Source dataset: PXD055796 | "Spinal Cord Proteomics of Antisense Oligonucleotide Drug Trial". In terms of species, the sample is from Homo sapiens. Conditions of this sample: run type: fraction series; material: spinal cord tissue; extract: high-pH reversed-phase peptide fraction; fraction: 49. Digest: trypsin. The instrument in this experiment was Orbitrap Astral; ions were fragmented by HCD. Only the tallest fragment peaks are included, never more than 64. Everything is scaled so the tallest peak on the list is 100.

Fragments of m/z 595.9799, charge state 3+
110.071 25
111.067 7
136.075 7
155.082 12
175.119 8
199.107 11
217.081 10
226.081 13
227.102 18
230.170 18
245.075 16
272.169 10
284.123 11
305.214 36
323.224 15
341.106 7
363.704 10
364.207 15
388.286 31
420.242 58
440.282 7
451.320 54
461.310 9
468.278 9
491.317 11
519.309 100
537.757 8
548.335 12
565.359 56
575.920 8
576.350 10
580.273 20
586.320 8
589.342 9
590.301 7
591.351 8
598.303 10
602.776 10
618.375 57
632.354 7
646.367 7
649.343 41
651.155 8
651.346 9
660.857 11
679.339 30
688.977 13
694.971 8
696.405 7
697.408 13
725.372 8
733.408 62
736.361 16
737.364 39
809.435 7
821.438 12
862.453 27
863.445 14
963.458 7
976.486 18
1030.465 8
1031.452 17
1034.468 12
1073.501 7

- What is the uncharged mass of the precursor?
  1784.918 Da, found by subtracting 1.00728 from the m/z and multiplying the difference by 3.

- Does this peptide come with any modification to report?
  Yes, the peptide is modified: a TMTpro tag on the N-terminus and a TMTpro tag on K10.

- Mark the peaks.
  y1 451.320; y2 565.359; y3 696.405; b1 420.242; b2 519.309; b3 618.375; b4 733.408; b5 862.453; b6 976.486; y2-NH3 548.335; b7-NH3 1073.501; a2 491.317; precursor-NH3^3 590.301; internal DE-CO 217.081; internal DE 245.075; whole tag 305.214

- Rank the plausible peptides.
  [TMTpro]-DVVDENNMNK[TMTpro], probability 99%

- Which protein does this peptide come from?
  Neurofibromin (NF1, P21359), residues 287 to 296.

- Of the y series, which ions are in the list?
  y1, y2 and y3.